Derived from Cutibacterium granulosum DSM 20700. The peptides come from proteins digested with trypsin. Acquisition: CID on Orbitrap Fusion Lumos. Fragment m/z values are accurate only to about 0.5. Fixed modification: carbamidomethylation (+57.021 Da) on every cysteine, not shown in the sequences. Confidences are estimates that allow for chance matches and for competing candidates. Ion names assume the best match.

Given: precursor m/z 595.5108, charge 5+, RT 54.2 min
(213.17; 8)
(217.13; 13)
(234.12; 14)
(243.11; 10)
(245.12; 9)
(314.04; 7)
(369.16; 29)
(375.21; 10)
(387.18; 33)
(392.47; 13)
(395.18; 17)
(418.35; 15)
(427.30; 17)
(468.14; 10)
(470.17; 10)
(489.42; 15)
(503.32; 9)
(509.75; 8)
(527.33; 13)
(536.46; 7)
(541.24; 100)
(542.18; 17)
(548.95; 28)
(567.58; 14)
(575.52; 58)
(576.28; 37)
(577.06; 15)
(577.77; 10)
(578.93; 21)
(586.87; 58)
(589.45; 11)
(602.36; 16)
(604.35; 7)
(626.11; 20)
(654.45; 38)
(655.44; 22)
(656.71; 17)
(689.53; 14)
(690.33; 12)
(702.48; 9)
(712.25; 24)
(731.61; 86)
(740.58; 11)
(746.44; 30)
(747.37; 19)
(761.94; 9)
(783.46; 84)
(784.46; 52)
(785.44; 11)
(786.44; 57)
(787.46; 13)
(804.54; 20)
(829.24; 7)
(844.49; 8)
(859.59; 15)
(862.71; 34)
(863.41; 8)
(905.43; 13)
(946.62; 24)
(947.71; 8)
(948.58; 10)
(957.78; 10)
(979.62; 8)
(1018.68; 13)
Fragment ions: 740.58 (y13++); 862.71 (y15++); 470.17 (b4); 541.24 (b5); 654.45 (b6); 783.46 (b7); 392.47 (b7++); 863.41 (b8-NH3); 575.52 (y15+++ or y5-H2O); 542.18 (b5 isotope); 784.46 (b7 isotope)
Peptide: RLEAALEPAEAVPFTDEDFAAHPHLVK
Estimated confidence: 0.90
Other candidates: none in contention
Modified residues: none
Monoisotopic mass: 2972.5032 Da
Error: +4.8 ppm
Backbone bonds with an ion: 6 of 26
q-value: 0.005
Source protein: Proline--tRNA ligase (proS, U1F940)
Neutral mass: 2972.518 Da